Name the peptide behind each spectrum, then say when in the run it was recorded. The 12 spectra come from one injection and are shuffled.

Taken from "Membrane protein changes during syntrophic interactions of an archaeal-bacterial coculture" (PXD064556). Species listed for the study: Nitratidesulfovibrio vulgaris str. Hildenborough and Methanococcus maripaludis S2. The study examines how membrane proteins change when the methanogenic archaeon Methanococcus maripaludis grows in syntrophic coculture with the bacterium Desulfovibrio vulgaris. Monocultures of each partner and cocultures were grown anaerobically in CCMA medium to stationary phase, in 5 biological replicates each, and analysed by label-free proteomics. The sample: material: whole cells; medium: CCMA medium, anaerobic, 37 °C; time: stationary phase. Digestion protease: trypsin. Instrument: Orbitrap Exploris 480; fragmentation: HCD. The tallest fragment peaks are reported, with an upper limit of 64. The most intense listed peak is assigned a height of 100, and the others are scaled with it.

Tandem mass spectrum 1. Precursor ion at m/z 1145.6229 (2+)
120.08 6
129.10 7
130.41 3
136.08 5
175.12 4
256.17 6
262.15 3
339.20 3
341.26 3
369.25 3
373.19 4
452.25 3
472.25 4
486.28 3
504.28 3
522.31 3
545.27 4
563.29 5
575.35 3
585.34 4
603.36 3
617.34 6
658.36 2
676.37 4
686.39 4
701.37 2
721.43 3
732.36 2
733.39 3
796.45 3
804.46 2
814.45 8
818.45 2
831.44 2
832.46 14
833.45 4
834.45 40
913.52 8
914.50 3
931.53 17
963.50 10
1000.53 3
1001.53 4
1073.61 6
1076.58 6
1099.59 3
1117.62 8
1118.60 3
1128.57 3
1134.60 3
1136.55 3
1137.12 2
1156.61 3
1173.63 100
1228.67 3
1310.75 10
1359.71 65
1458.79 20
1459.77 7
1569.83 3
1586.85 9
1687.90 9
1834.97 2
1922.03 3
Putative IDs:
#1 VGVLSFTQVWPLEPSQFLSR	0.99
Annotation: 120.08 is Imm-F | 129.10 is a2 | 175.12 is y1 | 256.17 is b3 | 262.15 is y2 | 341.26 is a4 | 369.25 is b4 | 522.31 is y4 | 585.34 is b6-H2O | 603.36 is b6 | 686.39 is b7-H2O | 804.46 is a8 | 814.45 is b8-H2O | 832.46 is b8 | 834.45 is y7 | 913.52 is b9-H2O | 914.50 is b9-NH3 | 931.53 is b9 | 963.50 is y8 | 1076.58 is y9 | 1099.59 is b10-H2O | 1117.62 is b10 | 1137.12 is precursor-NH3 2+ | 1156.61 is y10-NH3 | 1173.63 is y10 | 1359.71 is y11 | 1458.79 is y12 | 1569.83 is y13-NH3 | 1586.85 is y13 | 1687.90 is y14 | 1834.97 is y15
tR = 52.5 min

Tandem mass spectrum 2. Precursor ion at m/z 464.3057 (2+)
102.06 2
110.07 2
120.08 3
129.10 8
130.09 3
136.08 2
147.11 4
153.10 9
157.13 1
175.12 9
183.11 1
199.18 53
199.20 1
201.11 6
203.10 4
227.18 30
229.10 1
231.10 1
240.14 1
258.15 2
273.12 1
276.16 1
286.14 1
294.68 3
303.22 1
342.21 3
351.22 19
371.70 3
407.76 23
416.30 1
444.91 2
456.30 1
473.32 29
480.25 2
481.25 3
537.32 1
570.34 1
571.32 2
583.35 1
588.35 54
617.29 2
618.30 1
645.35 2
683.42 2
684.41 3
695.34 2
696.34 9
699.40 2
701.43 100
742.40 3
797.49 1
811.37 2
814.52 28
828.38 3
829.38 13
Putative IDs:
#1 ILIDGLKR	0.99
Annotation: 175.12 is y1 | 199.18 is a2 | 227.18 is b2 | 286.14 is internal IDG | 294.68 is y5 2+ | 303.22 is y2 | 342.21 is y6-H2O 2+ | 351.22 is y6 2+ | 407.76 is y7 2+ | 416.30 is y3 | 456.30 is y4-NH3 | 473.32 is y4 | 570.34 is y5-H2O | 571.32 is y5-NH3 | 588.35 is y5 | 683.42 is y6-H2O | 684.41 is y6-NH3 | 701.43 is y6 | 797.49 is y7-NH3 | 814.52 is y7
tR = 19.3 min

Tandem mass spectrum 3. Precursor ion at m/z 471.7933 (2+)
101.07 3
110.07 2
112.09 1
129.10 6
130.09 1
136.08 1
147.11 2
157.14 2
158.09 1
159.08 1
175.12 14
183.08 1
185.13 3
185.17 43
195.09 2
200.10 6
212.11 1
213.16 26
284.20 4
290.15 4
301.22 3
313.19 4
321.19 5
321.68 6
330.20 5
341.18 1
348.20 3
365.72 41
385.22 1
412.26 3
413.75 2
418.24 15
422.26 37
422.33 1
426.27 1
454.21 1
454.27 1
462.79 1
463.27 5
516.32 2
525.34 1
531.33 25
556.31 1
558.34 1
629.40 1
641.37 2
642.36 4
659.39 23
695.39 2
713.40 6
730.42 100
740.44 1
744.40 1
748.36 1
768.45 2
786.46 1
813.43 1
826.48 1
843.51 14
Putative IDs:
#1 VLAQLKDR	0.99
Annotation: 101.07 is Imm-Q | 112.09 is Imm-R-NH3 | 158.09 is y1-NH3 | 175.12 is y1 | 185.17 is a2 | 200.10 is internal AQ | 213.16 is b2 | 284.20 is b3 | 290.15 is y2 | 313.19 is internal LAQ | 321.19 is y5-H2O 2+ | 321.68 is y5-NH3 2+ | 330.20 is y5 2+ | 365.72 is y6 2+ | 412.26 is b4 | 413.75 is y7-NH3 2+ | 418.24 is y3 | 422.26 is y7 2+ | 426.27 is internal LAQL | 462.79 is precursor-H2O 2+ | 525.34 is b5 | 531.33 is y4 | 641.37 is y5-H2O | 642.36 is y5-NH3 | 659.39 is y5 | 713.40 is y6-NH3 | 730.42 is y6 | 826.48 is y7-NH3 | 843.51 is y7
tR = 11.1 min

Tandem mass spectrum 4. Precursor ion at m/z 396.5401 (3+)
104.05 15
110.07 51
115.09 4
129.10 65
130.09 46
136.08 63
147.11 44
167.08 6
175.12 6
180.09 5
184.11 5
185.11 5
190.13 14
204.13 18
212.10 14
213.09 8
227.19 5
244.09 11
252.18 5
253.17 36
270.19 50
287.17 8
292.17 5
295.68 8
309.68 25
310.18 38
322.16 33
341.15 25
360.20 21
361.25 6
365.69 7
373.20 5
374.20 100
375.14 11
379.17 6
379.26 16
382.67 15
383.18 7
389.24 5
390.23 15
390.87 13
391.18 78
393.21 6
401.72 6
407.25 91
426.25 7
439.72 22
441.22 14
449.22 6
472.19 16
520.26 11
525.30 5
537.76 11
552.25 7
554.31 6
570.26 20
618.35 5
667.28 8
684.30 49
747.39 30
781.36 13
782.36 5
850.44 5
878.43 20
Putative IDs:
#1 IRHPNEMYK	0.99
Annotation: 104.05 is Imm-M | 110.07 is Imm-H | 129.10 is y1-H2O | 130.09 is y1-NH3 | 136.08 is Imm-Y | 147.11 is y1 | 184.11 is internal PN-CO | 204.13 is b3 2+ | 212.10 is internal PN | 244.09 is internal NE | 252.18 is b2-H2O | 253.17 is b2-NH3 | 270.19 is b2 | 292.17 is y2-H2O | 309.68 is b5 2+ | 310.18 is y2 | 341.15 is internal PNE | 365.69 is b6-NH3 2+ | 374.20 is b6 2+ | 375.14 is internal NEM | 379.26 is a3 | 382.67 is y6-NH3 2+ | 389.24 is b3-H2O | 390.23 is b3-NH3 | 390.87 is precursor-NH3 3+ | 391.18 is y6 2+ | 407.25 is b3 | 439.72 is b7 2+ | 441.22 is y3 | 472.19 is internal PNEM | 537.76 is y8 2+ | 552.25 is y4-H2O | 570.26 is y4 | 618.35 is b5 | 667.28 is y5-NH3 | 684.30 is y5 | 747.39 is b6 | 781.36 is y6 | 850.44 is a7 | 878.43 is b7
tR = 8.3 min

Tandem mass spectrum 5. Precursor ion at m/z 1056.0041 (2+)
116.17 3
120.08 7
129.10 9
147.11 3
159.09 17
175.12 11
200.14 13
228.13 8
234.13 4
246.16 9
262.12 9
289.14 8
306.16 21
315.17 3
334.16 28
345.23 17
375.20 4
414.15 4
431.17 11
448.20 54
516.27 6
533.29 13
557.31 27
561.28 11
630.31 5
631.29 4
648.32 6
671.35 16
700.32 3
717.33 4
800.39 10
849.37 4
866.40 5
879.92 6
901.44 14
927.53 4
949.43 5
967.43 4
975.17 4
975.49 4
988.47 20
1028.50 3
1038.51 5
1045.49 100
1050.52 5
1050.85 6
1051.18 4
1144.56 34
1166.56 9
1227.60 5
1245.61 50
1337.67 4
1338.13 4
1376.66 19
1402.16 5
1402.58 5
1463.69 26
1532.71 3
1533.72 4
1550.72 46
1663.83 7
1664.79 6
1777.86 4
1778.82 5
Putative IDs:
#1 WFNISSMTVGSTENPDVAR	0.99
Annotation: 120.08 is Imm-F | 159.09 is Imm-W | 175.12 is y1 | 200.14 is internal NI-CO | 228.13 is internal NI | 246.16 is y2 | 262.12 is internal FN | 306.16 is a2 | 315.17 is internal NIS | 334.16 is b2 | 345.23 is y3 | 375.20 is internal FNI | 431.17 is b3-NH3 | 448.20 is b3 | 533.29 is a4 | 557.31 is y5 | 561.28 is b4 | 630.31 is b5-H2O | 631.29 is b5-NH3 | 648.32 is b5 | 671.35 is y6 | 717.33 is b6-H2O | 800.39 is y7 | 849.37 is b7-NH3 | 866.40 is b7 | 901.44 is y8 | 949.43 is b8-H2O | 988.47 is y9 | 1045.49 is y10 | 1144.56 is y11 | 1227.60 is y12-H2O | 1245.61 is y12 | 1376.66 is y13 | 1463.69 is y14 | 1532.71 is y15-H2O | 1533.72 is y15-H2O iso1 | 1550.72 is y15 | 1777.86 is y17
tR = 36.6 min

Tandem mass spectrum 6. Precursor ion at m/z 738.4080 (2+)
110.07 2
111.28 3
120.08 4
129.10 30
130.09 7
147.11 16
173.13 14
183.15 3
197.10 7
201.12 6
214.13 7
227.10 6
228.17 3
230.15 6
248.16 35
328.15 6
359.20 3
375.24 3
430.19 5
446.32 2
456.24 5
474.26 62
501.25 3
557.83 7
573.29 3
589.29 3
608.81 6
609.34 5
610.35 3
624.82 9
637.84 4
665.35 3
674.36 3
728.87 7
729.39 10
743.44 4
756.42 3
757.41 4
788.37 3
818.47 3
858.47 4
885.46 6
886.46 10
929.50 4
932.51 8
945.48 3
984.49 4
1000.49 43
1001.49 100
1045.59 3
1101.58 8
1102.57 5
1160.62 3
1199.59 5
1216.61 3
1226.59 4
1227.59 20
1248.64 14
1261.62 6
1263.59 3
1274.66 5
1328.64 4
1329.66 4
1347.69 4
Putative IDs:
#1 KVFVGSDHAGFALK	0.99
Annotation: 110.07 is Imm-H | 120.08 is Imm-F | 129.10 is y1-H2O | 130.09 is y1-NH3 | 147.11 is y1 | 228.17 is b2 | 375.24 is b3 | 573.29 is b11 2+ | 608.81 is b12 2+ | 624.82 is y12 2+ | 665.35 is b13 2+ | 674.36 is y13 2+ | 945.48 is y9 | 984.49 is y10-H2O | 1101.58 is y11 | 1199.59 is b12-NH3 | 1216.61 is b12 | 1248.64 is y12
Looks chimeric with: GRPANIFEDPETK (2+, m/z 737.37): 214.13 is b2 | 248.16 is y2 | 474.26 is y4 | 756.42 is b7 | 885.46 is b8 | 1000.49 is b9 | 1226.59 is b11
tR = 19.3 min

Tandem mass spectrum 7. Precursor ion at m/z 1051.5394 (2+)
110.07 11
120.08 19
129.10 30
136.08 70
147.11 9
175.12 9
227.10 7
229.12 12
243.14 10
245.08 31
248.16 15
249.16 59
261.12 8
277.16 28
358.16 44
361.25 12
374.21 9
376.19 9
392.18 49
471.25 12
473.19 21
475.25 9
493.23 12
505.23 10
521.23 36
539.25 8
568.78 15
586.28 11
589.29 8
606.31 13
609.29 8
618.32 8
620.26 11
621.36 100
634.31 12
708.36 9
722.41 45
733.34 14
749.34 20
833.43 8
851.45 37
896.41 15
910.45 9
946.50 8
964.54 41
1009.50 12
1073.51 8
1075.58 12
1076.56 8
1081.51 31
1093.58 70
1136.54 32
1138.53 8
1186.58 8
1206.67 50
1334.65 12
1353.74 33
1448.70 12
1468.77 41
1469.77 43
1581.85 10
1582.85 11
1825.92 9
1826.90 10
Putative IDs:
#1 YLDELDFLEIETPYLTK	0.99
Annotation: 120.08 is Imm-F | 129.10 is y1-H2O | 136.08 is Imm-Y | 147.11 is y1 | 229.12 is internal LD | 243.14 is internal EL | 245.08 is internal DE | 248.16 is y2 | 249.16 is a2 | 261.12 is internal PY | 277.16 is b2 | 358.16 is internal LDE | 361.25 is y3 | 374.21 is internal PYL | 376.19 is internal LDF | 392.18 is b3 | 473.19 is internal DELD | 493.23 is a4 | 505.23 is internal ELDF | 521.23 is b4 | 606.31 is a5 | 621.36 is y5 | 634.31 is b5 | 722.41 is y6 | 749.34 is b6 | 851.45 is y7 | 896.41 is b7 | 964.54 is y8 | 1009.50 is b8 | 1075.58 is y9-H2O | 1076.56 is y9-NH3 | 1093.58 is y9 | 1138.53 is b9 | 1206.67 is y10 | 1353.74 is y11 | 1468.77 is y12 | 1469.77 is y12 iso1 | 1581.85 is y13 | 1582.85 is y13 iso1 | 1825.92 is y15
Looks chimeric with: IGVNSGSLETDLIDQYGGPTPEAMVESAFR (3+, m/z 1051.85): 175.12 is y1 | 910.45 is y8 | 1073.51 is b11 | 1136.54 is y10 | 1334.65 is y12 | 1448.70 is y14
tR = 49.5 min

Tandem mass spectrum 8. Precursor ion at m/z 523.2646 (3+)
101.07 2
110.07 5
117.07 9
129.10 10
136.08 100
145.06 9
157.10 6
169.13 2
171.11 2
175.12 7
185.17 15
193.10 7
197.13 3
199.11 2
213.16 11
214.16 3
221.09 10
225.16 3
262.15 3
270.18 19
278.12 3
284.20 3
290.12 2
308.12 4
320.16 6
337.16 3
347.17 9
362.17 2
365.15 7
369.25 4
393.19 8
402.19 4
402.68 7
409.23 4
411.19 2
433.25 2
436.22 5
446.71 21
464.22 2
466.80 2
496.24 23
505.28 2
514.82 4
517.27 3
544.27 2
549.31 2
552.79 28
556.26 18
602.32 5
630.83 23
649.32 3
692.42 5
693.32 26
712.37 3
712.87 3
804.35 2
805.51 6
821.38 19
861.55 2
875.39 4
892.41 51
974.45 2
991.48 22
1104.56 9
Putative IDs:
#1 SGYGVLVAQHYMSR	0.99
Annotation: 101.07 is Imm-Q | 110.07 is Imm-H | 117.07 is a2 | 129.10 is internal GV-CO | 136.08 is Imm-Y | 145.06 is b2 | 157.10 is internal GV | 171.11 is internal VA | 175.12 is y1 | 185.17 is internal VL-CO | 193.10 is internal GY-CO | 213.16 is internal VL | 221.09 is internal GY | 262.15 is y2 | 270.18 is internal GVL | 278.12 is internal GYG | 284.20 is internal LVA | 290.12 is b3-H2O | 308.12 is b3 | 320.16 is internal YGV | 347.17 is y5 2+ | 365.15 is b4 | 369.25 is internal GVLV | 393.19 is y3 | 402.19 is y6-H2O 2+ | 402.68 is y6-NH3 2+ | 411.19 is y6 2+ | 436.22 is a5 | 446.71 is y7 2+ | 464.22 is b5 | 496.24 is y8 2+ | 544.27 is y9-NH3 2+ | 552.79 is y9 2+ | 556.26 is y4 | 602.32 is y10 2+ | 630.83 is y11 2+ | 693.32 is y5 | 804.35 is y6-NH3 | 821.38 is y6 | 875.39 is y7-NH3 | 892.41 is y7 | 974.45 is y8-NH3 | 991.48 is y8 | 1104.56 is y9
tR = 25.9 min

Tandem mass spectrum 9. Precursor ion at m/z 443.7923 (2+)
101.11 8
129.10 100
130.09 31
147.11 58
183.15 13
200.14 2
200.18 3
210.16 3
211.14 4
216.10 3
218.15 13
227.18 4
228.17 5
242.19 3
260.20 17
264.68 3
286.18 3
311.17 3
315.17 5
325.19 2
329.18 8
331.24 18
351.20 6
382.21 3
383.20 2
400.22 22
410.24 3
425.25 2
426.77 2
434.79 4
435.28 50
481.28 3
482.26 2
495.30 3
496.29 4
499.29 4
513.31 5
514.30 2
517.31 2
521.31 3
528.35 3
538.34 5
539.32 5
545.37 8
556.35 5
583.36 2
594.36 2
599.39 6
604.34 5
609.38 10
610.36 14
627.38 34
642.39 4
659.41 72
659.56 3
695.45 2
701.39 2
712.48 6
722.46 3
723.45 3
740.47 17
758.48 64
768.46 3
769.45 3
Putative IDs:
#1 KVNTIAIK	0.99
Annotation: 101.11 is a1 | 129.10 is y1-H2O | 130.09 is y1-NH3 | 147.11 is y1 | 200.18 is a2 | 210.16 is b2-H2O | 211.14 is b2-NH3 | 216.10 is internal NT | 228.17 is b2 | 242.19 is y2-H2O | 260.20 is y2 | 286.18 is internal TIA | 311.17 is internal NTI-H2O | 315.17 is internal VNT | 325.19 is b3-NH3 | 329.18 is internal NTI | 331.24 is y3 | 400.22 is internal NTIA | 425.25 is b4-H2O | 434.79 is precursor-H2O 2+ | 435.28 is precursor-NH3 2+ | 528.35 is a5 | 538.34 is b5-H2O | 539.32 is b5-NH3 | 545.37 is y5 | 556.35 is b5 | 599.39 is a6 | 609.38 is b6-H2O | 610.36 is b6-NH3 | 627.38 is b6 | 642.39 is y6-NH3 | 659.41 is y6 | 712.48 is a7 | 722.46 is b7-H2O | 723.45 is b7-NH3 | 740.47 is b7 | 758.48 is y7
tR = 10.6 min

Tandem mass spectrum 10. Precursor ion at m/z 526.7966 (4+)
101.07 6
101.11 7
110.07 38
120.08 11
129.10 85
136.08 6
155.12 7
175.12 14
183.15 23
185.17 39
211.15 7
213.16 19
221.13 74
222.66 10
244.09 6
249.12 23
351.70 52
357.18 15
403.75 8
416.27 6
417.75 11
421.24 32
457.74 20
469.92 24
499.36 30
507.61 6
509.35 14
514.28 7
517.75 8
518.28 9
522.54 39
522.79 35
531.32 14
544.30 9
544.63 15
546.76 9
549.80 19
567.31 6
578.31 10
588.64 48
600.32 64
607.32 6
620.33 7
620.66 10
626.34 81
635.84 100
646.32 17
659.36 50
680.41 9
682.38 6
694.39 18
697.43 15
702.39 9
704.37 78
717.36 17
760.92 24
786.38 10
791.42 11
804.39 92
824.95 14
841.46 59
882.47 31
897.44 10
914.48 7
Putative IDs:
#1 KVIDQLHATALPDEELRR	0.99
Annotation: 101.07 is Imm-Q | 101.11 is a1 | 110.07 is Imm-H | 175.12 is y1 | 185.17 is internal VI-CO | 211.15 is b2-NH3 | 213.16 is internal VI | 222.66 is y3 2+ | 244.09 is internal DQ | 351.70 is y5 2+ | 357.18 is internal IDQ | 417.75 is b7 2+ | 457.74 is y7 2+ | 469.92 is y12 3+ | 507.61 is y13 3+ | 514.28 is y8 2+ | 522.54 is precursor-NH3 4+ | 522.79 is precursor-NH3 4+ iso1 | 549.80 is y9 2+ | 567.31 is b5-NH3 | 588.64 is y15 3+ | 600.32 is y10 2+ | 626.34 is y16 3+ | 635.84 is y11 2+ | 659.36 is y17 3+ | 680.41 is b6-NH3 | 697.43 is b6 | 702.39 is y5 | 704.37 is y12 2+ | 760.92 is y13 2+ | 824.95 is y14 2+ | 882.47 is y15 2+ | 897.44 is y7-NH3 | 914.48 is y7
Looks chimeric with: TFSADDLAGR (2+, m/z 526.76): 249.12 is b2 | 416.27 is y4 | 646.32 is y6 | 717.36 is y7 | 804.39 is y8
tR = 21.0 min

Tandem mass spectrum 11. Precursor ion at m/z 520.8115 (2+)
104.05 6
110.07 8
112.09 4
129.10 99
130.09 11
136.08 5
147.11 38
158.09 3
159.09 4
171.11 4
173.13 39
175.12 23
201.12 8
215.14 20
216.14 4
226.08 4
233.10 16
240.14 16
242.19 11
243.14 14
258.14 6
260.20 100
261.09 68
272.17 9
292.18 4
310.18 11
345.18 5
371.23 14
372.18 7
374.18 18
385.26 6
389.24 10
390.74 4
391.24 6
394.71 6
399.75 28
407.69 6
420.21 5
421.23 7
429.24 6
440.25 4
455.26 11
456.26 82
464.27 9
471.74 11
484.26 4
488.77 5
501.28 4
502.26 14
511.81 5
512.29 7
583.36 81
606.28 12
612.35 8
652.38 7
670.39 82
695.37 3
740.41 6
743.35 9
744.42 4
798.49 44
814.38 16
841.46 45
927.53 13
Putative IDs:
#1 IEKSPTPLR	0.99
Annotation: 112.09 is Imm-R-NH3 | 158.09 is y1-NH3 | 175.12 is y1 | 215.14 is a2 | 243.14 is b2 | 292.18 is y5 2+ | 345.18 is internal EKS | 371.23 is b3 | 385.26 is y3 | 390.74 is y7-H2O 2+ | 391.24 is y7-NH3 2+ | 399.75 is y7 2+ | 440.25 is b4-H2O | 455.26 is y8-H2O 2+ | 464.27 is y8 2+ | 511.81 is precursor-H2O 2+ | 583.36 is y5 | 652.38 is y6-H2O | 670.39 is y6 | 798.49 is y7 | 927.53 is y8
tR = 9.7 min

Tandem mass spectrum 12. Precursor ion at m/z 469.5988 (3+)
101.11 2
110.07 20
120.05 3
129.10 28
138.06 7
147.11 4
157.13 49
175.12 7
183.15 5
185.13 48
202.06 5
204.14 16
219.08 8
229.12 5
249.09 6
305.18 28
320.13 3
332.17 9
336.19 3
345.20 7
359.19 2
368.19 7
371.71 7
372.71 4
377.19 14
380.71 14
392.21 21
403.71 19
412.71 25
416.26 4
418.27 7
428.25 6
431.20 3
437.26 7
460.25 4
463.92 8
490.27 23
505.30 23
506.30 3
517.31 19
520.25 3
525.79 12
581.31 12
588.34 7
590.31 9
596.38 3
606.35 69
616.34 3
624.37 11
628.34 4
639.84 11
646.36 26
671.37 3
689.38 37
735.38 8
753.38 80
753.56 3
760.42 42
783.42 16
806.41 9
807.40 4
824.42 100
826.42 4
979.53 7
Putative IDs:
#1 KVEAPVHETAGLR	0.99
Annotation: 101.11 is a1 | 110.07 is Imm-H | 175.12 is y1 | 372.71 is b7-NH3 2+ | 392.21 is y7 2+ | 416.26 is y4 | 428.25 is b4 | 463.92 is precursor-NH3 3+ | 490.27 is y9 2+ | 517.31 is y5 | 525.79 is y10 2+ | 581.31 is y11-H2O 2+ | 590.31 is y11 2+ | 596.38 is a6 | 624.37 is b6 | 628.34 is y6-H2O | 639.84 is y12 2+ | 646.36 is y6 | 783.42 is y7 | 979.53 is y9
Looks chimeric with: IAM(+15.99)TSITGK (2+, m/z 469.26): 147.11 is y1 | 185.13 is b2 | 204.14 is y2 | 305.18 is y3 | 332.17 is b3 | 418.27 is y4 | 505.30 is y5 | 520.25 is b5 | 606.35 is y6 | 753.38 is y7 | 824.42 is y8
tR = 10.8 min